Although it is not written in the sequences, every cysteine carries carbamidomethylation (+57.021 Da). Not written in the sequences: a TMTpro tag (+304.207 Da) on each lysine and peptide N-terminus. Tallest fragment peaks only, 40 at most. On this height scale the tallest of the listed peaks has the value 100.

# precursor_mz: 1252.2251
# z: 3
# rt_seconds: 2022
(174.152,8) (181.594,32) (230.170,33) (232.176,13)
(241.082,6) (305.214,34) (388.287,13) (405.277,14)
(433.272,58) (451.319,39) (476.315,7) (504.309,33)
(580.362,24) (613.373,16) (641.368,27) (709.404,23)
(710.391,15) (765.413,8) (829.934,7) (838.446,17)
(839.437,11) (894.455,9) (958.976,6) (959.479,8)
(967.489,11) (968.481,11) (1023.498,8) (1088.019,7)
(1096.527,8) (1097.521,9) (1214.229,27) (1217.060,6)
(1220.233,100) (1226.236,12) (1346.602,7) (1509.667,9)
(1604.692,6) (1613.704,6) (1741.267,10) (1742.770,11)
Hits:
#1 QAHS[Phospho]EEEKEEEEEEEEEQEEEK [98%]
Modifications: phosphorylation on S4
Chemical formula: C133[13C]21H240N31[15N]6O68P
Monoisotopic mass: 3753.6724 Da
Precursor mass error: -5.0 ppm
Share of listed intensity explained: 56%
Backbone bonds with an ion: 7 of 21
Organism: Mus musculus
Assigned peaks: whole tag (305.214); a1 (405.277); b1 (433.272); y1 (451.319); a2 (476.315); b2 (504.309); y2 (580.362); a3 (613.373); b3 (641.368); y3 (709.404); b4-H3PO4 (710.391); b8-H3PO4^2+ (765.413); b9-H3PO4^2+ (829.934); y4 (838.446); b5-H3PO4 (839.437); b10-H3PO4^2+ (894.455); b11-H3PO4^2+ (958.976); b11-H3PO4^2+ M+1 (959.479); b6-H3PO4 (968.481); b12-H3PO4^2+ (1023.498); b13-H3PO4^2+ (1088.019); b7-H3PO4 (1097.521); b15-H3PO4^2+ (1217.060)

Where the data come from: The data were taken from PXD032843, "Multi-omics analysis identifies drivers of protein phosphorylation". The sample was prepared from Mus musculus. Sample details: strain: Collaborative Cross strains (mixed in multiplex); material: heart; treatment: fasted 6 hours; extract: Fe-NTA phosphopeptide enrichment; multiplexed samples: male and female mice of 58 Collaborative Cross strains plus pooled reference. Proteins were subjected to digestion with trypsin. Tandem mass spectra were obtained by HCD.